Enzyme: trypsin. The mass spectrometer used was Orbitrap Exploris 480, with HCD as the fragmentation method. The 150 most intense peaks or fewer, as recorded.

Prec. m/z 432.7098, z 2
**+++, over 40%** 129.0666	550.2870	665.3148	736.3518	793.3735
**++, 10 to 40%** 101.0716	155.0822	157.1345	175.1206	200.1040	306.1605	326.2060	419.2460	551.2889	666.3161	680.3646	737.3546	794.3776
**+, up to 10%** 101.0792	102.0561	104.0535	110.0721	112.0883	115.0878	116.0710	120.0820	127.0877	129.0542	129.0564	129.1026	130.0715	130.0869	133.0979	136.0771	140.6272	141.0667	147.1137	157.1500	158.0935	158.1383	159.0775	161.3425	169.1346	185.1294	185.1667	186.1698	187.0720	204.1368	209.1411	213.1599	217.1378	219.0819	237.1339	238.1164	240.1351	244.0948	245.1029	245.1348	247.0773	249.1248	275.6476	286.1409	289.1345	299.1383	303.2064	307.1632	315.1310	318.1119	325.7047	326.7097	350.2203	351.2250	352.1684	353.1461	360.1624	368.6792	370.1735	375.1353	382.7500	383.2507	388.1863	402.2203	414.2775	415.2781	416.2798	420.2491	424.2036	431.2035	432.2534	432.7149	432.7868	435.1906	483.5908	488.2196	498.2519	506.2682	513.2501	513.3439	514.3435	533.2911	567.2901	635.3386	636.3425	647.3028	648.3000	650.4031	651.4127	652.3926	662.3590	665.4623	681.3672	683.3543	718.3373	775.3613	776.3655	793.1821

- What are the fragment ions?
  y5	665.3148
y7	793.3735
y4	550.2870
b2	129.0666
y6	736.3518
y3	419.2460
a2	101.0716
y7 13C	794.3776
y5 13C	666.3161
y2	306.1605
y1	175.1206
b3	200.1040
y4 13C	551.2889
y6 13C	737.3546
internal GAD	244.0948
b4	315.1310
Imm-M	104.0535
internal AD	187.0720
y2-NH3	289.1345
y3 13C	420.2491
internal ML	245.1348
internal DM	247.0773
y3-NH3	402.2203
internal DM-CO	219.0819
internal AD-CO	159.0775
y6-NH3^2	360.1624
y5-H2O	647.3028
internal ADM	318.1119
internal GADM	375.1353
y7-H2O^2	388.1863
y5-H2O 13C	648.3000
y4^2	275.6476
internal ML-CO	217.1378
y7-H2O	775.3613
y7-H2O 13C	776.3655
y1-NH3	158.0935
y6-H2O	718.3373
y2 13C	307.1632
y6^2	368.6792
Imm-R-NH3	112.0883
b2 13C	130.0715

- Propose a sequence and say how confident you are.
  AGADMLMR
ID confidence: 99%
Next best: -